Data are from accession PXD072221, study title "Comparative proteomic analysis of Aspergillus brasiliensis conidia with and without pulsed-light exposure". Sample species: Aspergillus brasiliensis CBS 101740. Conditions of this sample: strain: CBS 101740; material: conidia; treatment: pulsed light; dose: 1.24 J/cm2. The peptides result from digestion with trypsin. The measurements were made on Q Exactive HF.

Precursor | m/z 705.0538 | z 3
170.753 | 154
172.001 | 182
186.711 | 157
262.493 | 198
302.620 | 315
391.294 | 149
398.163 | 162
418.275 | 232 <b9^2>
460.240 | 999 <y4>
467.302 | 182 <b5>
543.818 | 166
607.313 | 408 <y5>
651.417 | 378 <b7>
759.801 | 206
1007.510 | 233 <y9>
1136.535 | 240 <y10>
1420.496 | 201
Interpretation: AIKGPLAIAAAETDAIFPSEK
P(correct): 90%
Mods: none
Molecular formula: C96H157N23O30
Calculated monoisotopic mass: 2112.1467 Da
Precursor mass error: -3.4 ppm
Bond coverage: 7 of 20
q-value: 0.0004
Protein match: Dienelactone hydrolase domain-containing protein (ASPBRDRAFT_26792, A0A1L9UXA9)